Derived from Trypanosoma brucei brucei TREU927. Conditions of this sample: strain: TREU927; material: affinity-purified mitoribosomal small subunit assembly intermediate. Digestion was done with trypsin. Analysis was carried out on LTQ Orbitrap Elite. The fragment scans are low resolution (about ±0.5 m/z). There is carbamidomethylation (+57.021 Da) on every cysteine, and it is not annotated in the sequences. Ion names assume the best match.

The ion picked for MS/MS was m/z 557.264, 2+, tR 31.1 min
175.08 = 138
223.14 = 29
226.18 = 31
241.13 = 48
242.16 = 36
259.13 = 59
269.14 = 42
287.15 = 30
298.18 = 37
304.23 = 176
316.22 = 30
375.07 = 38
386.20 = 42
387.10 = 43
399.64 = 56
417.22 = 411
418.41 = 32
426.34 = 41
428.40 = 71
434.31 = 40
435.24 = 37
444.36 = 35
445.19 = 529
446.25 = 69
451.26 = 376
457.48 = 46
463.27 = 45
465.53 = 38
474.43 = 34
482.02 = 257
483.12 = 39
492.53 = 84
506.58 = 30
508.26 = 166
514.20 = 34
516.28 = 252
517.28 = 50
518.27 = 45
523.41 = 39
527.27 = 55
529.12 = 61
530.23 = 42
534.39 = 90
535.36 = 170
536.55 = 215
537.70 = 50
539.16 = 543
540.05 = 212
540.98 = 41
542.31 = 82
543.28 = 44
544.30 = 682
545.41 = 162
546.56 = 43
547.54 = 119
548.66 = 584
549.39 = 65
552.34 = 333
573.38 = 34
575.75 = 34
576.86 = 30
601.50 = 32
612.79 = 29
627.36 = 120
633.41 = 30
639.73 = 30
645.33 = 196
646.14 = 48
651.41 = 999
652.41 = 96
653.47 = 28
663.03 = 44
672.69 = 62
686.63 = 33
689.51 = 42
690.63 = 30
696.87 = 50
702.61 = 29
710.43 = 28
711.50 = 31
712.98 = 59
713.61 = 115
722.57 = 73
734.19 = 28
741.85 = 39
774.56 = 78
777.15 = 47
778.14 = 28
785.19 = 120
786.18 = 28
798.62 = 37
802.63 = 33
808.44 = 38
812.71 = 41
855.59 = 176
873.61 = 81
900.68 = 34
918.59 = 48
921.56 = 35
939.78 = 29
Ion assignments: {"175.08": "y(1)", "241.13": "b(2)-H2O", "259.13": "b(2)", "287.15": "y(2)-NH3", "298.18": "b(3)-H2O", "304.23": "y(2)", "316.22": "b(3)", "445.19": "b(4)-H2O", "446.25": "b(4)-H2O isotope", "451.26": "y(3)", "463.27": "b(4)", "534.39": "y(4)-H2O or a(5)", "535.36": "y(4)-NH3", "544.30": "b(5)-H2O", "545.41": "b(5)-H2O isotope", "548.66": "p-H2O^2+", "552.34": "y(4)", "633.41": "y(5)-H2O", "645.33": "b(6)-H2O", "646.14": "b(6)-H2O isotope", "651.41": "y(5)", "652.41": "y(5) isotope", "855.59": "y(7)"}
First choice: EEGFVTFER
Certainty: 99%
Alternative assignments: none
Elemental formula: C50H72N12O17; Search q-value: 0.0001